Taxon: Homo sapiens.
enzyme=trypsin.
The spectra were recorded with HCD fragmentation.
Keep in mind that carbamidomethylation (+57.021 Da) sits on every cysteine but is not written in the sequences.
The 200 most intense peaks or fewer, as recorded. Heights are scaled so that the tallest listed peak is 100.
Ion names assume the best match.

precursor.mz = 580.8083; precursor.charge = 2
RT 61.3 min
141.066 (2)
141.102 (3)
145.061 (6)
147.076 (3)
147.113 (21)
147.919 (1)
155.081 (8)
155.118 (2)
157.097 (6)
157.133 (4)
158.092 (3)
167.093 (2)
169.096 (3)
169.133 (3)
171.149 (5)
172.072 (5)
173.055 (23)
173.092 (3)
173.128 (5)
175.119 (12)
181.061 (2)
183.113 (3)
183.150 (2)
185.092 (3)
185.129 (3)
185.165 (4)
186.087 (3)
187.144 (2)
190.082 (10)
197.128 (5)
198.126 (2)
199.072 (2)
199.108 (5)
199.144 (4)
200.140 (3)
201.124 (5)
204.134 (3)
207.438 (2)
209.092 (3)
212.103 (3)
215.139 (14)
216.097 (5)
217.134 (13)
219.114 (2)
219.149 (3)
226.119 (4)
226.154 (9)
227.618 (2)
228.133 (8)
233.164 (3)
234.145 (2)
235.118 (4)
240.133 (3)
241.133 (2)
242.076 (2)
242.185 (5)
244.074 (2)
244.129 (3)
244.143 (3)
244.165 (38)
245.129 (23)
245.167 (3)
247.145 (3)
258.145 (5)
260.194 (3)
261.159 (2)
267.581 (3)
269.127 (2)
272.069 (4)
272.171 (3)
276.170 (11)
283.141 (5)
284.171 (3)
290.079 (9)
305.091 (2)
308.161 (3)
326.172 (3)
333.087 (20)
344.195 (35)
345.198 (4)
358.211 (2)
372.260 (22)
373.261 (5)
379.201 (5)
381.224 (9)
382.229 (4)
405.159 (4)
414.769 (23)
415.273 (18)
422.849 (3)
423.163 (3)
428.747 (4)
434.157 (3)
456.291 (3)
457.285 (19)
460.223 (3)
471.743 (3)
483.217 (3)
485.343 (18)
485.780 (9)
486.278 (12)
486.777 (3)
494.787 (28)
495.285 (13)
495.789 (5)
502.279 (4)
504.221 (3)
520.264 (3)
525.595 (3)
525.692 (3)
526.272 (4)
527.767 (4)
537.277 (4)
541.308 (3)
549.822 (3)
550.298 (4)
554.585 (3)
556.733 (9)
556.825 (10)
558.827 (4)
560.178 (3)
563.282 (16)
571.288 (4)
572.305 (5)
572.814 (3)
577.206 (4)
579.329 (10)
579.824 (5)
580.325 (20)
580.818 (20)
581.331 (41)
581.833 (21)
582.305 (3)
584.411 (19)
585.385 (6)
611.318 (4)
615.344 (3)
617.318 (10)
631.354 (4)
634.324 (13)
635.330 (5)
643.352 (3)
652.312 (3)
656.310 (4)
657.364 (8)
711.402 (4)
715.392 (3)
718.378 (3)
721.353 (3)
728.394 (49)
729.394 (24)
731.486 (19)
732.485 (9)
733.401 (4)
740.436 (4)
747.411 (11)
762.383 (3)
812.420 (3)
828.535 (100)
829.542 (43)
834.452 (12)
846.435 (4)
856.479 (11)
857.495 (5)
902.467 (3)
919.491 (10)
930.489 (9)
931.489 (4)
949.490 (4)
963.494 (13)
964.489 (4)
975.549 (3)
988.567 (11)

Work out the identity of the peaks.
145.061 a1, 147.113 y1, 173.055 b1, 226.154 y2-H2O, 244.165 y2, 245.167 y2 isotope, 305.091 a2, 333.087 b2, 344.195 internal-PFV, 345.198 internal-PFV isotope, 372.260 y3, 373.261 y3 isotope, 405.159 internal-CPF, 414.769 y7 2+, 415.273 y7 2+ isotope, 485.343 y4, 486.278 y8-NH3 2+, 486.777 y8-NH3 2+ isotope, 494.787 y8 2+, 495.285 y8 2+ isotope, 495.789 y8 2+ 2nd isotope, 577.206 b4, 584.411 y5, 731.486 y6, 732.485 y6 isotope, 828.535 y7, 829.542 y7 isotope, 988.567 y8

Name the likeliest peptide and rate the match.
[Carbamyl]-ECPFVIKPK
Match confidence: almost certain, 99%
Next best: -

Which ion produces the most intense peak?
For m/z 828.535, the assignment is y7: the last 7 residues (PFVIKPK), charge 1+.